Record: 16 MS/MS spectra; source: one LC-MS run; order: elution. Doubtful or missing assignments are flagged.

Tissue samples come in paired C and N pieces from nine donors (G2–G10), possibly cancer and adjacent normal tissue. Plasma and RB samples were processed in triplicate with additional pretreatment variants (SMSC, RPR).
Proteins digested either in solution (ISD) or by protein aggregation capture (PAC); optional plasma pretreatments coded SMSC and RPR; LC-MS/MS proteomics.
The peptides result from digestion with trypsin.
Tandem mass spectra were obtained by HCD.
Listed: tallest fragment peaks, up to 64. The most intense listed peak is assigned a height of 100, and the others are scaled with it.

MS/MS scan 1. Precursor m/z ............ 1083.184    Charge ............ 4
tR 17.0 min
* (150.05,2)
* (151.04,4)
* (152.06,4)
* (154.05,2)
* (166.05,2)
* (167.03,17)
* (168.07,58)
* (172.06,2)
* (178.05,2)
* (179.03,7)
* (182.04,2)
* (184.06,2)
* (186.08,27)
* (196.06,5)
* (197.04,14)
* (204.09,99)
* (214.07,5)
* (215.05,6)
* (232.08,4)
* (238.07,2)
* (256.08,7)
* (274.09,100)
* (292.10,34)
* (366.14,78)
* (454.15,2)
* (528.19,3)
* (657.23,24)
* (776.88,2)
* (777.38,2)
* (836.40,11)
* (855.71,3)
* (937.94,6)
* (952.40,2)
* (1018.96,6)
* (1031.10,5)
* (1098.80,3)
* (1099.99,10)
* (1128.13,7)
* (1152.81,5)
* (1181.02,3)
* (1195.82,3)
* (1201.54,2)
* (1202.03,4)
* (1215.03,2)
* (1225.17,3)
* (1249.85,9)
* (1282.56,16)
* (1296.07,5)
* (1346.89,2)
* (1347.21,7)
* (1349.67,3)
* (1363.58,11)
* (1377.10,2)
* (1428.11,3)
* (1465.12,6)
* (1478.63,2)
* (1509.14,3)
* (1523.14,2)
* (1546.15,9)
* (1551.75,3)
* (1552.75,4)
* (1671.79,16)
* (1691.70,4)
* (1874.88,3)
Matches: unidentified

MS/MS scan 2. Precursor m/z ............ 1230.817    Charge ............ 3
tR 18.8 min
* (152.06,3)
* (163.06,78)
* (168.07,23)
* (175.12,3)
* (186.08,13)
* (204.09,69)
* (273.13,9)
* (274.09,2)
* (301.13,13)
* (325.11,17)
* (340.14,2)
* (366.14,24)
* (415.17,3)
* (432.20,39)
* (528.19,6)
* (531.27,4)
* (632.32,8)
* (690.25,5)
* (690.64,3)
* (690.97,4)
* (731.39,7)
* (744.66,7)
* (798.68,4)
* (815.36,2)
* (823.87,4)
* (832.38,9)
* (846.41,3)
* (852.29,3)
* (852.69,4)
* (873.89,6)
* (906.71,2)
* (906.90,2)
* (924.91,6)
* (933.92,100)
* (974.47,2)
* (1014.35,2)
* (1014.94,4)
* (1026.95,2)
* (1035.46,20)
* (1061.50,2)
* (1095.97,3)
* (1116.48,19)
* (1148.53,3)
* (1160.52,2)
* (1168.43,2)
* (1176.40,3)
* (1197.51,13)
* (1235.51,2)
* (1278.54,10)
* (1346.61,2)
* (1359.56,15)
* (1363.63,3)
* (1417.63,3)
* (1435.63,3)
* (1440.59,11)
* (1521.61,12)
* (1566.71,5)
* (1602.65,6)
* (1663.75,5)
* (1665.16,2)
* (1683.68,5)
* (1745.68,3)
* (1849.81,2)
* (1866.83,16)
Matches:
* HYTN(+2026.69)SSQDVTVPC(+57.02)R (0.90)
Theoretical neutral mass: 3689.4290 Da
Annotated peaks: HexNAc-2H2O oxonium = 168.07, y1 = 175.12, HexNAc-H2O oxonium = 186.08, HexNAc oxonium = 204.09, a2 = 273.13, b2 = 301.13, HexHexNAc oxonium = 366.14, y3-NH3 = 415.17, y3 = 432.20, Hex2HexNAc oxonium = 528.19, y4 = 531.27, y5 = 632.32, Y2 3+ = 690.64, Y2 3+ M+1 = 690.97, y6 = 731.39, Y3 3+ = 744.66, Y4 3+ = 798.68, Y0 2+ = 832.38, y7 = 846.41, Y5 3+ = 852.69, Y1 2+ = 933.92, y8 = 974.47, Y2 2+ = 1035.46, y9 = 1061.50, Y3 2+ = 1116.48, y10 = 1148.53, Y4 2+ = 1197.51, Y5 2+ = 1278.54, y12-NH3 = 1346.61, y12 = 1363.63, Y0 = 1663.75, Y1 = 1866.83

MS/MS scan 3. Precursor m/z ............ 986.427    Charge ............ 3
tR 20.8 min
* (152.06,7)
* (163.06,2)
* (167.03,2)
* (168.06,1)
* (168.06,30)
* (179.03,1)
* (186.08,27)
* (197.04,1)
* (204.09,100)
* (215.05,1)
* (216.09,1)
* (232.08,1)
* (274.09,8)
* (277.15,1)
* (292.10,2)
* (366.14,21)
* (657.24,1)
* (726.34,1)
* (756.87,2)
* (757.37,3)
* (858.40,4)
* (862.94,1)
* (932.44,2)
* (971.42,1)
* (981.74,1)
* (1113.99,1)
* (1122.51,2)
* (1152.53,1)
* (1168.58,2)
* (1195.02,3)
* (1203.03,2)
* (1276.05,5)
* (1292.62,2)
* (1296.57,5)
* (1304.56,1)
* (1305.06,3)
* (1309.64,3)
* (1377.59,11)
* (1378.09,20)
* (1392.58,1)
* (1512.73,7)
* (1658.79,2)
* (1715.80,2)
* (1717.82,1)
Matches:
* YLYLASNHSNK with an N-glycan of about 1648 Da, composition not settled (0.90)
Annotated peaks: HexNAc-2H2O oxonium = 168.06, HexNAc-H2O oxonium = 186.08, HexNAc oxonium = 204.09, b2 = 277.15, HexHexNAc oxonium = 366.14, Y1 2+ = 756.87, y7 = 757.37, Y2 2+ = 858.40, Y0 = 1309.64, Y1 = 1512.73, Y1+Fuc = 1658.79, Y2 = 1715.80

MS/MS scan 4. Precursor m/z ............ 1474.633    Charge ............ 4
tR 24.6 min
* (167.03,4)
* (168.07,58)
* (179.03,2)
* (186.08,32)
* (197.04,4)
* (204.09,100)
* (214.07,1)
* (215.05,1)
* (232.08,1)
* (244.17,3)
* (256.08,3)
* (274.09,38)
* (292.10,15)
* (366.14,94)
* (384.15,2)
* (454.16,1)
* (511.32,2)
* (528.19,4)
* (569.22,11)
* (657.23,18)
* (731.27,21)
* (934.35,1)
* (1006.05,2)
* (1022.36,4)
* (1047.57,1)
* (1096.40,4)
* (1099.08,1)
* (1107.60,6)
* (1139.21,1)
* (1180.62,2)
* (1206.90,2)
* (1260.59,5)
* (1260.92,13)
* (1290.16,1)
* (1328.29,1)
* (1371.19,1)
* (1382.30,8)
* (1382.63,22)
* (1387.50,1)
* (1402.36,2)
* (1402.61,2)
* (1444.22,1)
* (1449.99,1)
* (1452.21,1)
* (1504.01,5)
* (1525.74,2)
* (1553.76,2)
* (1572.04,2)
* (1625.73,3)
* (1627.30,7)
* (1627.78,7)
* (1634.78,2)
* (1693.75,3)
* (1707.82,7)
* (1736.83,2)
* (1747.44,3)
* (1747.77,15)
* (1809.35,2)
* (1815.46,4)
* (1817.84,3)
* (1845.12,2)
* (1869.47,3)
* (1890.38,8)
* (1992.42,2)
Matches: none found

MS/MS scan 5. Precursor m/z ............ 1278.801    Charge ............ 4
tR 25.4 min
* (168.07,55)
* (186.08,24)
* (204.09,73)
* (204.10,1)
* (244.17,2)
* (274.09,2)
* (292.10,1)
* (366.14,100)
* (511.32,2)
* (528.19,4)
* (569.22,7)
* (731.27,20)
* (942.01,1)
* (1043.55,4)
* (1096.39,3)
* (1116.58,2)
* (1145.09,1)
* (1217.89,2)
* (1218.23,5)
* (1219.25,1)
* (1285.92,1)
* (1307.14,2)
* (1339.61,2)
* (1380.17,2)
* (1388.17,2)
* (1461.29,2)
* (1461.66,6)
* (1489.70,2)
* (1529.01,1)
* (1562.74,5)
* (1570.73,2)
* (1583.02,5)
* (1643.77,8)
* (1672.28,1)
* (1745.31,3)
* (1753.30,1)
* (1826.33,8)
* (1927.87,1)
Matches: unknown

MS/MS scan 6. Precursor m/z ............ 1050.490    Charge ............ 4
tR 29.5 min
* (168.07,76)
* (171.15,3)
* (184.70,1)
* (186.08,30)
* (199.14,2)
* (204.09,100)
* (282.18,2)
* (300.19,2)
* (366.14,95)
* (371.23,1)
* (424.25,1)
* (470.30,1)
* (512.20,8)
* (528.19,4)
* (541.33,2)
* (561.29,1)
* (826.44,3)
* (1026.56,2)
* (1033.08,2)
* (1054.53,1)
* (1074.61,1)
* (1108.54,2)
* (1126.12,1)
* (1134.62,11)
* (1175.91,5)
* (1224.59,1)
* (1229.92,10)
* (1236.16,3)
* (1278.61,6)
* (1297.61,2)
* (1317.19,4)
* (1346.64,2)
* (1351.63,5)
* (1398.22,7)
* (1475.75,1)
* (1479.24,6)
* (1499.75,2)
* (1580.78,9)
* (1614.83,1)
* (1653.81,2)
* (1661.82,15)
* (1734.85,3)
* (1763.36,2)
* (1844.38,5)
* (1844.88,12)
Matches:
* VVTVAALGTN(+2133.77)ISIHKDEIGK (0.90)
Theoretical neutral mass: 4197.9296 Da
Annotated peaks: HexNAc-2H2O oxonium = 168.07, a2 = 171.15, HexNAc-H2O oxonium = 186.08, b2 = 199.14, HexNAc oxonium = 204.09, b3-H2O = 282.18, b3 = 300.19, HexHexNAc oxonium = 366.14, internal VTVA = 371.23, b5 = 470.30, HexHexNAcFuc oxonium = 512.20, Hex2HexNAc oxonium = 528.19, b6 = 541.33, y5 = 561.29, y7 = 826.44, y9 = 1026.56, Y0 2+ = 1033.08, Y1 2+ = 1134.62, Y2 2+ = 1236.16, Y3 2+ = 1317.19, Y4 2+ = 1398.22, Y5 2+ = 1479.24

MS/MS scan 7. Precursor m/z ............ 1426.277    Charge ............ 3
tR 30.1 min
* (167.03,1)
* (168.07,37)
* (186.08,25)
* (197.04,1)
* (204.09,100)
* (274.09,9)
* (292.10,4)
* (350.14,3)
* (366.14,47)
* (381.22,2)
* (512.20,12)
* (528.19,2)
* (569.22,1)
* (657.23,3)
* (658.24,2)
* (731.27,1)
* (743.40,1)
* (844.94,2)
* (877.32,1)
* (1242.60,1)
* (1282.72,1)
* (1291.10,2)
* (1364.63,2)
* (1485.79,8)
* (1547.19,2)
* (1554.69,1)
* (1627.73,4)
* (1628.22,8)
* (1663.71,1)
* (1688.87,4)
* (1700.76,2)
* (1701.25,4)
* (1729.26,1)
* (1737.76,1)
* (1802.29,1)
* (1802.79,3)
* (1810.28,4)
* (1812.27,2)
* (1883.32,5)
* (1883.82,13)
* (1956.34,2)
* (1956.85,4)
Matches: unidentified

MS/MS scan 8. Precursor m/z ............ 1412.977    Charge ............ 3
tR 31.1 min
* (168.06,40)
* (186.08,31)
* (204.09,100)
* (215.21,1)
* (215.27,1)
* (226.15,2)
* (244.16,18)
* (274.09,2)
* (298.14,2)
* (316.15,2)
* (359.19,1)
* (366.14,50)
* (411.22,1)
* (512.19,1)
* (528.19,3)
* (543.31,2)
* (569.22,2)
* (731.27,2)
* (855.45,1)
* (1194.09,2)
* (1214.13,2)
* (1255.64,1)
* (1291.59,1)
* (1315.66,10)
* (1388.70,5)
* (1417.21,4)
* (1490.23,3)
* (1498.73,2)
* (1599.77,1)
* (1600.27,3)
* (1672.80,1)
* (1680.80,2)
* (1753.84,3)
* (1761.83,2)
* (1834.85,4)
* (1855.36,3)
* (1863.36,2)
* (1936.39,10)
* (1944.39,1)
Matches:
* LDSLVAQQLQSKN(+1809.67)EC(+57.02)GILADPK (0.90)
Theoretical neutral mass: 4235.9136 Da
Annotated peaks: HexNAc-2H2O oxonium = 168.06, HexNAc-H2O oxonium = 186.08, HexNAc oxonium = 204.09, y2-H2O = 226.15, y2 = 244.16, b3-H2O = 298.14, b3 = 316.15, y3 = 359.19, HexHexNAc oxonium = 366.14, b4-H2O = 411.22, HexHexNAcFuc oxonium = 512.19, Hex2HexNAc oxonium = 528.19, y5 = 543.31, b8 = 855.45, Y0 2+ = 1214.13, Y1 2+ = 1315.66, Y1+Fuc 2+ = 1388.70, Y2 2+ = 1417.21, Y2+Fuc 2+ = 1490.23, b16-H2O = 1753.84

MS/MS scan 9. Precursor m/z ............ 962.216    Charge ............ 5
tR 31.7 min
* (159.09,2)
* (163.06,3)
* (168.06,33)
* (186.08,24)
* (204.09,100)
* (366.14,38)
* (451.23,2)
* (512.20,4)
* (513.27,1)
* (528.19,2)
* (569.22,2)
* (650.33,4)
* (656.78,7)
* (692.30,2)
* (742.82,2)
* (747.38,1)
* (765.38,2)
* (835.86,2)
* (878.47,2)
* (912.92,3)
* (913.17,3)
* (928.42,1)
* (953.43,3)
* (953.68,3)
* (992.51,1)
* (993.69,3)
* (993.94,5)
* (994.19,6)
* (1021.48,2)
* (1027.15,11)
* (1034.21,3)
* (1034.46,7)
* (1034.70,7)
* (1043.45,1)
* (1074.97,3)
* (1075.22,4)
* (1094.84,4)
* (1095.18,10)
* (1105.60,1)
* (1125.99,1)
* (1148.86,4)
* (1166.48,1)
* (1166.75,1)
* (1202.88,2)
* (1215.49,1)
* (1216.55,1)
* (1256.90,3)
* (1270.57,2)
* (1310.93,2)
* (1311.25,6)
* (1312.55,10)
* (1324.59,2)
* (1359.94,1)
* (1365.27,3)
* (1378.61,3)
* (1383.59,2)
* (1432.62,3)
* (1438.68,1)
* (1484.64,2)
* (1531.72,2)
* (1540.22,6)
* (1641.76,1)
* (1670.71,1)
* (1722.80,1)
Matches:
* AEIHGGSLIN(+1930.69)LTWTAPGDDYDHGTAHK (0.90)
Theoretical neutral mass: 4806.0449 Da
Annotated peaks: immonium W = 159.09, HexNAc-2H2O oxonium = 168.06, HexNAc-H2O oxonium = 186.08, HexNAc oxonium = 204.09, HexHexNAc oxonium = 366.14, b4 = 451.23, HexHexNAcFuc oxonium = 512.20, y5 = 513.27, Hex2HexNAc oxonium = 528.19, y6 = 650.33, y12 2+ = 656.78, y13 2+ = 692.30, y14 2+ = 742.82, b8 = 765.38, y15 2+ = 835.86, b9 = 878.47, y8 = 928.42, b10 = 992.51, Y1 3+ = 1027.15, y9 = 1043.45, Y2 3+ = 1094.84, Y2 3+ M+1 = 1095.18, b11 = 1105.60, Y3 3+ = 1148.86, Y4 3+ = 1202.88, y11 = 1215.49, Y5 3+ = 1256.90, y12 = 1312.55, y13 = 1383.59, Y0 2+ = 1438.68, y14 = 1484.64, Y1 2+ = 1540.22, Y2 2+ = 1641.76, y15 = 1670.71, Y3 2+ = 1722.80

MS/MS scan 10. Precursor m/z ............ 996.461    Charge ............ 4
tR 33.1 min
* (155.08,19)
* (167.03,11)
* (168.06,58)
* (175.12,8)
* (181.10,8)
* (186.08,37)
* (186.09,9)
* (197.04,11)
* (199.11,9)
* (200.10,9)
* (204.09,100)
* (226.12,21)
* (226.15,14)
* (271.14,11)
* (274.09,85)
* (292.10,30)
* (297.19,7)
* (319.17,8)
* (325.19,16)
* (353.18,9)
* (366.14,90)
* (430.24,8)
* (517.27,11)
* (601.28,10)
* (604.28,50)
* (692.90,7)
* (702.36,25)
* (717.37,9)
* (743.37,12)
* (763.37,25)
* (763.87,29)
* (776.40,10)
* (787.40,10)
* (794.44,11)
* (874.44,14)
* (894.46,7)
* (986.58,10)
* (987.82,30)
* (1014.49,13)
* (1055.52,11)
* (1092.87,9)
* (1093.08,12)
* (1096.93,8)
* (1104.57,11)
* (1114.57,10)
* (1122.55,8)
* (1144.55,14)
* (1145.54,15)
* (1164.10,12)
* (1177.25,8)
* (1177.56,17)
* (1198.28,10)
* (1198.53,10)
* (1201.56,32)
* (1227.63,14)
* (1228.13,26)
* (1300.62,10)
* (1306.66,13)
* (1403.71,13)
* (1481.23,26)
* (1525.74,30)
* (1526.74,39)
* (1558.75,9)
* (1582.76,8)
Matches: no reliable match

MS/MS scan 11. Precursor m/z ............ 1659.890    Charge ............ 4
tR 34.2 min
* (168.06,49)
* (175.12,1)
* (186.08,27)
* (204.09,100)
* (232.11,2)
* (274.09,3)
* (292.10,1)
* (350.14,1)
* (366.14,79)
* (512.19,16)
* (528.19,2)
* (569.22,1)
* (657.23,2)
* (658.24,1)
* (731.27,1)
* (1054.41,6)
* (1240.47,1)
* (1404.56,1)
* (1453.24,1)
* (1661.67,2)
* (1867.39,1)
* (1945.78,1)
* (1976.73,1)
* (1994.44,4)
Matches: not identified

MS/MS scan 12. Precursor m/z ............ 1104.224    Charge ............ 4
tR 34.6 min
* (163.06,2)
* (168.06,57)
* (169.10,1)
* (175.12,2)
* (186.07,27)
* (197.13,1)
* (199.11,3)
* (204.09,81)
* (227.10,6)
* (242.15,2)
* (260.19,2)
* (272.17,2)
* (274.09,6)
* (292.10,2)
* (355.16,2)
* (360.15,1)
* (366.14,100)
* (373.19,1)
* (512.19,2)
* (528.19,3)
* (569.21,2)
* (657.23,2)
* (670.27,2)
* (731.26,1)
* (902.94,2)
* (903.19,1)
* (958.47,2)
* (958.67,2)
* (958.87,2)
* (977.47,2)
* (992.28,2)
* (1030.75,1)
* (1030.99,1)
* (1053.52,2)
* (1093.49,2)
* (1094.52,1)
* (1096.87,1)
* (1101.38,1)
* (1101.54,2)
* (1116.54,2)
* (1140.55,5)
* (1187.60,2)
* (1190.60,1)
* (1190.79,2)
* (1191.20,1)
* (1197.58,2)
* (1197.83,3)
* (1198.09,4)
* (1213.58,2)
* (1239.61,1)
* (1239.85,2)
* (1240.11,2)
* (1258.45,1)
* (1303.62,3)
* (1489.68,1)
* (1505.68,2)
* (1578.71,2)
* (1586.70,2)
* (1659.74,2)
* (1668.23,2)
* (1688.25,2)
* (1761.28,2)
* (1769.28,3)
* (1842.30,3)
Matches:
* IQMLSFAGEPLPQNSSMAR carrying about 2337 Da of N-glycan of unsettled composition (0.90)
Annotated peaks: HexNAc-2H2O oxonium = 168.06, y1 = 175.12, HexNAc-H2O oxonium = 186.07, internal EP-CO = 199.11, HexNAc oxonium = 204.09, internal EP = 227.10, b2 = 242.15, internal AGEP = 355.16, HexHexNAc oxonium = 366.14, b3 = 373.19, HexHexNAcFuc oxonium = 512.19, Hex2HexNAc oxonium = 528.19, b9 = 977.47, Y1 2+ = 1140.55, b11 = 1187.60, Y1+Fuc 2+ = 1213.58

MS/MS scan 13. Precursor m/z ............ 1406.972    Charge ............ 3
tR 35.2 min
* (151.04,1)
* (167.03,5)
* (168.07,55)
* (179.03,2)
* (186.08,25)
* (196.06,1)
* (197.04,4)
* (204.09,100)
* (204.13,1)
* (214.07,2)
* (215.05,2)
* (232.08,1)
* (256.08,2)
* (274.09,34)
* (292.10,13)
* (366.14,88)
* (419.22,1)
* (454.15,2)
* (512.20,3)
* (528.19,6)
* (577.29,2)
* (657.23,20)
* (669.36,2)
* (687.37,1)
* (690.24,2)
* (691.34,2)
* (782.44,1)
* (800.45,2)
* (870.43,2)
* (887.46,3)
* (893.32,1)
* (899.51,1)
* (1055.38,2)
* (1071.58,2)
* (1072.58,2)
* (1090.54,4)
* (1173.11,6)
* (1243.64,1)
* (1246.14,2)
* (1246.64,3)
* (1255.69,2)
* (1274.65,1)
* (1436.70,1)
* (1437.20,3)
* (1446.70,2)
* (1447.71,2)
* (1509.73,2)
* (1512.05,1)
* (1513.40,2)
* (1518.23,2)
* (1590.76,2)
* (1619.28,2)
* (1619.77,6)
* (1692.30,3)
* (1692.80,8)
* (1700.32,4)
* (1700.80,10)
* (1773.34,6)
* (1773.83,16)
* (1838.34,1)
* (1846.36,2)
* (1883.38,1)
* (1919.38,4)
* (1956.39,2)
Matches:
* SLTQGSLIVGDLAPVNGTSQGK, glycosylated (about 2077 Da of glycan, composition uncertain) (0.90)
Annotated peaks: HexNAc-2H2O oxonium = 168.07, HexNAc-H2O oxonium = 186.08, HexNAc oxonium = 204.09, y2 = 204.13, HexHexNAc oxonium = 366.14, y4 = 419.22, HexHexNAcFuc oxonium = 512.20, Hex2HexNAc oxonium = 528.19, y6 = 577.29, b7-H2O = 669.36, b7 = 687.37, y7 = 691.34, b8-H2O = 782.44, b8 = 800.45, y9-NH3 = 870.43, y9 = 887.46, b9 = 899.51, b11 = 1071.58, b11 M+1 = 1072.58, Y1 2+ = 1173.11, y13 = 1243.64, Y1+Fuc 2+ = 1246.14, Y1+Fuc 2+ M+1 = 1246.64, b13 = 1255.69, Y2 2+ = 1274.65, Y4 2+ = 1436.70, Y4 2+ M+1 = 1437.20

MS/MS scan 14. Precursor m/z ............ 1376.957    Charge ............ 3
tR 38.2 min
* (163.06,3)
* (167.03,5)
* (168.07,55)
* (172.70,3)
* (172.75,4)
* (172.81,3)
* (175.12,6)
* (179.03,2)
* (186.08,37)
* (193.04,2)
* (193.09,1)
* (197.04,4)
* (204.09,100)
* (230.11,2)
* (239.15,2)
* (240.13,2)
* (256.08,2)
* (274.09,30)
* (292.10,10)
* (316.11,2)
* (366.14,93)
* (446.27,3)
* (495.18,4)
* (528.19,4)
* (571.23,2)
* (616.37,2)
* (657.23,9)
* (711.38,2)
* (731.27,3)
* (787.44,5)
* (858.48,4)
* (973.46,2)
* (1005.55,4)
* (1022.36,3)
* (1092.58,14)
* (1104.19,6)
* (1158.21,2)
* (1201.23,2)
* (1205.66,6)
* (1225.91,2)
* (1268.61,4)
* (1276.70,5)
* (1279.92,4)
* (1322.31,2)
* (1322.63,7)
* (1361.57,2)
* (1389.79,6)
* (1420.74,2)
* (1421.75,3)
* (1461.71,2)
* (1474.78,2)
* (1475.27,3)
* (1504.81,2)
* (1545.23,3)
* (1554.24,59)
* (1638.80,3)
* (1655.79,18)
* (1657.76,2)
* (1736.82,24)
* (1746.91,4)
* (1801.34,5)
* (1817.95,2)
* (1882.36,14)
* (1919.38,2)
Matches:
* ADEATTQKQSGEDNQDLAISFAGNGLSALR + O-linked sugar of composition HexNAc2Hex2NeuAc1 (+1021.360 Da) (site open) (0.90)
Annotated peaks: HexNAc-2H2O oxonium = 168.07, y1 = 175.12, HexNAc-H2O oxonium = 186.08, HexNAc oxonium = 204.09, internal TQ = 230.11, NeuAc-H2O oxonium = 274.09, NeuAc oxonium = 292.10, b3 = 316.11, HexHexNAc oxonium = 366.14, y4 = 446.27, Hex2HexNAc oxonium = 528.19, b6-H2O = 571.23, y6 = 616.37, HexHexNAcNeuAc oxonium = 657.23, y8 = 787.44, y9 = 858.48, b9 = 973.46, y10 = 1005.55, y11 = 1092.58, Y1 3+ = 1104.19, y12 = 1205.66, y13 = 1276.70, b13 = 1361.57, y14 = 1389.79, y15 = 1504.81, Y0 2+ = 1554.24, Y1 2+ = 1655.79, y17 = 1746.91

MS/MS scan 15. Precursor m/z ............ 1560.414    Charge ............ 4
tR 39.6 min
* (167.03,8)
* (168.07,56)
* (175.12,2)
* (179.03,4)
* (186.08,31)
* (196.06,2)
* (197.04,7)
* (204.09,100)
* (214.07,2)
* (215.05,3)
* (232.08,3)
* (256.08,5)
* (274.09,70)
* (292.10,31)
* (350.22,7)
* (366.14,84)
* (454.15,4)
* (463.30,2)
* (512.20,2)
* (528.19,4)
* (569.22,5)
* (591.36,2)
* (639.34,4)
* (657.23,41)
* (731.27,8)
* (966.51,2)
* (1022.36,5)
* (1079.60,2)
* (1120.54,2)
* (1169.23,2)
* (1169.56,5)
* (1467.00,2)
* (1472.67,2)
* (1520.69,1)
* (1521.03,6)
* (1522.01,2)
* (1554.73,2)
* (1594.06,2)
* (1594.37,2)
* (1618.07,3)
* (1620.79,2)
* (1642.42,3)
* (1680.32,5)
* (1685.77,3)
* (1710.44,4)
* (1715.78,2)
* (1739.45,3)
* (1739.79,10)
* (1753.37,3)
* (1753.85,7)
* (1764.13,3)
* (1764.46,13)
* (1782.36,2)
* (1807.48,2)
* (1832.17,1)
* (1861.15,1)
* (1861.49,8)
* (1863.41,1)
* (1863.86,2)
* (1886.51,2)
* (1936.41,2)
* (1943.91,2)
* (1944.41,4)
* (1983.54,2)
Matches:
* VIHLQFNNIASITDDTFC(+57.02)KAN(+3081.09)DTSYIR via the M+1 peak (0.90)
Theoretical neutral mass: 6236.6293 Da
Annotated peaks: HexNAc-2H2O oxonium = 168.07, y1 = 175.12, HexNAc-H2O oxonium = 186.08, HexNAc oxonium = 204.09, NeuAc-H2O oxonium = 274.09, NeuAc oxonium = 292.10, b3 = 350.22, HexHexNAc oxonium = 366.14, b4 = 463.30, HexHexNAcFuc oxonium = 512.20, Hex2HexNAc oxonium = 528.19, b5 = 591.36, y5 = 639.34, HexHexNAcNeuAc oxonium = 657.23, b8 = 966.51, b9 = 1079.60, Y1 3+ = 1120.54, Y1+Fuc 3+ = 1169.23, Y1+Fuc 3+ M+1 = 1169.56, Y1 2+ = 1680.32, Y4 2+ = 1943.91, Y4 2+ M+1 = 1944.41

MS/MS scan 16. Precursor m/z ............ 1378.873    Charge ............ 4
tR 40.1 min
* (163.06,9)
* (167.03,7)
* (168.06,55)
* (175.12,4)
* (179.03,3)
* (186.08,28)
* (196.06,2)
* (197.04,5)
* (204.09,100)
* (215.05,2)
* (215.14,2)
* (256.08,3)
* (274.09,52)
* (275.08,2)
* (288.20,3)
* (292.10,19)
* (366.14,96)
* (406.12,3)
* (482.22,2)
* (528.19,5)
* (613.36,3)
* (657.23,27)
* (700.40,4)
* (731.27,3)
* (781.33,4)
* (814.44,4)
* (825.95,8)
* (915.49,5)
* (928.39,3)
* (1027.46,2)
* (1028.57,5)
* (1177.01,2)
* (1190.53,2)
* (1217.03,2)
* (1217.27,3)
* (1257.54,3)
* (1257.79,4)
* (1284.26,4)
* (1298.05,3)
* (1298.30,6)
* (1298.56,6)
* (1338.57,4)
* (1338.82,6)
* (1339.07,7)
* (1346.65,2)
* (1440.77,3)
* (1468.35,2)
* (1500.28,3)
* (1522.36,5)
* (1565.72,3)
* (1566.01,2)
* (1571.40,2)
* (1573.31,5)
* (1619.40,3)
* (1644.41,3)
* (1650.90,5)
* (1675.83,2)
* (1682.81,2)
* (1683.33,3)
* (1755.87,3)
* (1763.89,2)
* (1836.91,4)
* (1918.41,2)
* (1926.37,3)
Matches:
* RSN(+2715.96)YTPITNVPPEVTVLTNSPVELR (0.90)
Theoretical neutral mass: 5511.4443 Da
Annotated peaks: HexNAc-2H2O oxonium = 168.06, y1 = 175.12, HexNAc-H2O oxonium = 186.08, HexNAc oxonium = 204.09, internal IT = 215.14, NeuAc-H2O oxonium = 274.09, y2 = 288.20, NeuAc oxonium = 292.10, HexHexNAc oxonium = 366.14, Hex2HexNAc oxonium = 528.19, y5 = 613.36, HexHexNAcNeuAc oxonium = 657.23, y6 = 700.40, y7 = 814.44, y15 2+ = 825.95, y8 = 915.49, y9 = 1028.57, Y1 2+ = 1500.28, Y1+Fuc 2+ = 1573.31, y15 = 1650.90, Y4 2+ = 1763.89